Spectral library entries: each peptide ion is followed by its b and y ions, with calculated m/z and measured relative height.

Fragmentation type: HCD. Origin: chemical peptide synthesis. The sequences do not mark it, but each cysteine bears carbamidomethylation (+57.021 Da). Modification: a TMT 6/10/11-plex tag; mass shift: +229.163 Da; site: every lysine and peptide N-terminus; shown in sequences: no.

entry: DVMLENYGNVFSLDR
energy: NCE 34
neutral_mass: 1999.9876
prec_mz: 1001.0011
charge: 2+
mz: [175.119,290.146,345.197,403.230,444.266,490.262,575.306,637.330,688.390,736.399,817.433,850.442,907.463,931.476,1070.526,1094.539,1151.560,1184.569,1265.603,1313.612,1364.672,1426.696,1511.740,1557.737,1656.805,1826.883]
intensity: [78,8,100,6,59,12,73,12,40,6,41,5,18,36,15,12,11,30,20,25,8,23,3,22,21,9]
annotation: ["y1","y2","b1","y3","b2","y4","b3","y5","b4","y6","b5","y7","y8","b6","y9","b7","b8","y10","b9","y11","b10","y12","b11","y13","y14","b14"]

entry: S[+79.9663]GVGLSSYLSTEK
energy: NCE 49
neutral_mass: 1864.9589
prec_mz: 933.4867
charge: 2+
mz: [376.276,397.169,454.190,505.318,553.258,606.366,610.280,693.398,806.482]
intensity: [100,28,5,37,13,21,13,28,10]
annotation: ["y1","b1","b2","y2","b3","y3","b4","y4","y5"]

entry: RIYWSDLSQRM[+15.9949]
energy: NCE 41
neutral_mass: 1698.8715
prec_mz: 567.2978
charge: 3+
mz: [166.053,193.639,250.181,322.154,331.713,386.271,424.753,450.213,468.269,499.355,525.782,537.245,582.324,625.840,650.329,662.419,689.869,765.356,848.498,852.388,1050.557,1250.673]
intensity: [7,12,3,2,6,5,4,2,6,2,100,5,16,16,4,3,10,1,1,1,5,1]
annotation: ["y1","b1^2","b2^2","y2","b3^2","b1","b4^2","y3","b5^2","b2","b6^2","y4","b7^2","b8^2","y5","b3","b9^2","y6","b4","y7","b6","b8"]

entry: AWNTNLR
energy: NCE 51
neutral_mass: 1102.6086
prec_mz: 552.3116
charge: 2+
mz: [175.119,288.203,301.207,402.246,487.287,503.294,601.330,617.337,702.377,803.416,816.420]
intensity: [85,12,100,8,45,6,51,6,8,3,3]
annotation: ["y1","y2","b1","y3","b2","y4","b3","y5","b4","y6","b5"]

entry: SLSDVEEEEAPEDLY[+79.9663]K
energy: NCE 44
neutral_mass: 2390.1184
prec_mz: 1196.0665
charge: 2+
mz: [317.202,376.276,430.286,517.318,619.305,632.345,731.414,732.389,847.416,860.456,989.499,1073.512,1118.542,1247.584,1318.621]
intensity: [40,27,18,12,9,100,15,22,7,19,13,6,9,8,2]
annotation: ["b1","y1","b2","b3","y2","b4","b5","y3","y4","b6","b7","y6","b8","b9","b10"]

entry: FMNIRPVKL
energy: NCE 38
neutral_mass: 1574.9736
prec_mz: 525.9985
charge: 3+
mz: [132.102,343.244,377.239,421.295,446.257,477.837,489.360,508.279,534.858,544.318,588.428,600.378,622.322,685.481,735.406]
intensity: [2,7,25,5,49,6,31,27,5,2,12,13,66,100,22]
annotation: ["y1","y4^2","b1","y5^2","b5^2","y6^2","y2","b2","y7^2","b7^2","y3","y8^2","b3","y4","b4"]

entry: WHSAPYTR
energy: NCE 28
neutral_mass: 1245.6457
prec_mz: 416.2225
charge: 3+
mz: [175.119,268.645,276.167,277.158,304.164,320.674,356.192,439.230,536.283,553.308,607.320,640.340,694.352,711.378]
intensity: [8,38,5,43,1,53,17,14,100,16,14,5,14,5]
annotation: ["y1","y4^2","y2","b2^2","y5^2","b3^2","b4^2","y3","y4","b2","y5","b3","y6","b4"]

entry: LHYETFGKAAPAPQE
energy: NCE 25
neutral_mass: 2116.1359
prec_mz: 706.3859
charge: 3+
mz: [148.060,276.119,343.254,373.172,386.713,437.237,444.209,480.313,541.262,612.299,717.911,753.429,772.419,788.948,837.474,872.993,985.549]
intensity: [2,3,1,100,4,3,3,2,27,4,7,14,1,68,3,76,2]
annotation: ["y1","y2","b1","y3","b4^2","b5^2","y4","b2","y5","y6","b8^2","b9^2","b4","b10^2","b11^2","b12^2","b14^2"]